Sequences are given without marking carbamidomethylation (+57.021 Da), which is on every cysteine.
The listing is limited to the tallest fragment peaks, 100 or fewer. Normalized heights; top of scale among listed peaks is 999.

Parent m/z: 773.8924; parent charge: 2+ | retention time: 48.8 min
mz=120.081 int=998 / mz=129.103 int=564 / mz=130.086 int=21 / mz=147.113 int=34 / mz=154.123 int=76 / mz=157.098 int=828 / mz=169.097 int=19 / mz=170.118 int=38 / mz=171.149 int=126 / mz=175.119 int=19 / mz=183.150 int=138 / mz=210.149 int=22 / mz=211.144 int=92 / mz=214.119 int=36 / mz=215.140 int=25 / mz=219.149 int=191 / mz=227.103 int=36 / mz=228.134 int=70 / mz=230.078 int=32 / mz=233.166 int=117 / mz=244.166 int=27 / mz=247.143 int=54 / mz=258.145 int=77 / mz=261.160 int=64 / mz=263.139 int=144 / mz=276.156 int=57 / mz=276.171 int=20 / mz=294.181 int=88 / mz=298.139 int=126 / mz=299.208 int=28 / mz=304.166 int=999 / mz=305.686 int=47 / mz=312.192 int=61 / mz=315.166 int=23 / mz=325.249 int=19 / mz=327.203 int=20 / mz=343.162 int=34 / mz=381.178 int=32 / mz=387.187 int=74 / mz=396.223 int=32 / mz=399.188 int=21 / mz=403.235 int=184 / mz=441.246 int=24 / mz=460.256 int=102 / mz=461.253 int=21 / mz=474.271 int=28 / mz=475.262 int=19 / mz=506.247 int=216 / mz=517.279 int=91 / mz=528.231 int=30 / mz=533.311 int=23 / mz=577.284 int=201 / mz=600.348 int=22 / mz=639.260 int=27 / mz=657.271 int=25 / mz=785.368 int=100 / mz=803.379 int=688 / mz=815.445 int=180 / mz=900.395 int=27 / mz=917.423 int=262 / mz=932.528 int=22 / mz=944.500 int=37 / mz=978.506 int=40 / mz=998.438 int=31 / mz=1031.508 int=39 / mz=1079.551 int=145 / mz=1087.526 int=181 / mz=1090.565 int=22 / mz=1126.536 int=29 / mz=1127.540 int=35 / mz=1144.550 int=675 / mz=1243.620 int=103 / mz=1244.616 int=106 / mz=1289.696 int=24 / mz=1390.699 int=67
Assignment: (carb)-IFVGGLNPEATEEK
How sure: 0.90
Mods: carbamylation on the N-terminus
Elemental formula: C68H107N17O24
Backbone bonds with an ion: 11 of 13
Protein: Heterogeneous nuclear ribonucleoprotein A/B (Hnrnpab, Q99020)
Position in protein: 161-174
Neutral mass: 1545.770 Da
Order taken from the database: P8-E9, T11-E12
Peak assignments: [(147.113, "y1"), (276.156, "y2"), (506.247, "y4"), (577.284, "y5"), (803.379, "y7"), (917.423, "y8"), (1087.526, "y10"), (1144.550, "y11"), (1243.620, "y12"), (1390.699, "y13"), (157.098, "b1"), (304.166, "b2"), (403.235, "b3"), (460.256, "b4"), (517.279, "b5"), (130.086, "y1-NH3"), (258.145, "y2-H2O"), (387.187, "y3-H2O"), (785.368, "y7-H2O"), (900.395, "y8-NH3"), (1126.536, "y11-H2O"), (129.103, "a1"), (276.171, "a2"), (214.119, "int(VGG)"), (219.149, "int(FV-CO)"), (227.103, "int(PE)"), (228.134, "int(LN)"), (247.143, "int(FV)"), (298.139, "int(PEA)"), (327.203, "int(VGGL)"), (399.188, "int(PEAT)"), (528.231, "int(PEATE)"), (657.271, "int(PEATEE)"), (120.081, "imm(F)"), (1127.540, "y11-H2O M+1"), (1244.616, "y12 M+1")]

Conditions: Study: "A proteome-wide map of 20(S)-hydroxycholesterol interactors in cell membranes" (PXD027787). The sample was obtained from Mus musculus. Sample conditions: strain: NIH3T3; material: cell lysate; extract: biotinylated 20(S)-hydroxycholesterol probe pulldown. Digest: trypsin. MS/MS fragmentation: HCD.